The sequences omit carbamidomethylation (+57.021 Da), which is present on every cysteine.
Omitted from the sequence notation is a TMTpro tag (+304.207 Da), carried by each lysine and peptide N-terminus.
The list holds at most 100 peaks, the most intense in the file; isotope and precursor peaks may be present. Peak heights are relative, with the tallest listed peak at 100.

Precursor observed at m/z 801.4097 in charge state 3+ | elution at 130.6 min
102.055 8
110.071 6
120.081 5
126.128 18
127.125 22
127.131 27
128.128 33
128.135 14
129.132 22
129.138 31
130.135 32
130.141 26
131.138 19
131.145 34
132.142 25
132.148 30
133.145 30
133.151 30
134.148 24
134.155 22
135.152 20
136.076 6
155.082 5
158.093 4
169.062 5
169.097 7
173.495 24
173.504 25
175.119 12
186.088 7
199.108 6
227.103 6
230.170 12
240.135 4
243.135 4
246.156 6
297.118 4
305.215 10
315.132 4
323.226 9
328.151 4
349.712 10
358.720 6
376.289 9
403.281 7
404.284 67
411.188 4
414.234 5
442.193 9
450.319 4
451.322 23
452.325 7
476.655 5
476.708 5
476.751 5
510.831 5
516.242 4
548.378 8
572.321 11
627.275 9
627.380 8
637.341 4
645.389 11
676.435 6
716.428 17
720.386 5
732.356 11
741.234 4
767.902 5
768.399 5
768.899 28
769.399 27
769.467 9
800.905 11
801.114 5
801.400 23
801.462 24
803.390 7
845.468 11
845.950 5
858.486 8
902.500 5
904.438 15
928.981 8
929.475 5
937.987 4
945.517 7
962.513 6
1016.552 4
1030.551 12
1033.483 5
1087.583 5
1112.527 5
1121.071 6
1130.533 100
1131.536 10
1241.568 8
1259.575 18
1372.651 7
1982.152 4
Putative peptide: VPGSAEGQLEPETAAEEVER (prob. 90%)
Chemical formula: C95[13C]7H165N25[15N]2O39
Monoisotopic mass: 2401.1934 Da
Intensity explained: 68%
Cleavages seen: 12 of 19
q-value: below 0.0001
Source protein: Transmembrane protein 132A (Tmem132a, Q922P8)
Protein positions: 510-529
Organism: Mus musculus
Peak annotations:
- 102.055: Imm-E
- 126.128: reporter
- 127.125: reporter
- 127.131: reporter
- 128.128: reporter
- 128.135: reporter
- 129.132: reporter
- 129.138: reporter
- 130.135: reporter
- 130.141: reporter
- 131.138: reporter
- 131.145: reporter
- 132.142: reporter
- 132.148: reporter
- 133.145: reporter
- 133.151: reporter
- 134.148: reporter
- 134.155: reporter
- 135.152: reporter
- 155.082: internal PG
- 158.093: y1-17
- 175.119: y1
- 186.088: internal GQ
- 199.108: internal EP-28
- 227.103: internal EP
- 243.135: internal LE
- 297.118: internal EGQ-18
- 305.215: cleaved tag
- 315.132: internal EGQ
- 328.151: internal PET
- 376.289: a1
- 404.284: b1
- 442.193: internal PGSAE
- 627.380: b4-18
- 645.389: b4
- 716.428: b5
- 732.356: y6
- 801.400: precursor(3+)
- 803.390: y7
- 845.468: b6
- 904.438: y8
- 1030.551: b8
- 1033.483: y9
- 1112.527: y10-18
- 1130.533: y10
- 1131.536: y10 iso1
- 1241.568: y11-18
- 1259.575: y11
- 1372.651: y12

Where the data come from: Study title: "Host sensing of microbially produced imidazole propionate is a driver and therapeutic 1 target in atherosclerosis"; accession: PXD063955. Sample: Mus musculus. The proteins had been digested by trypsin. Spectra were recorded on Orbitrap Fusion using HCD fragmentation.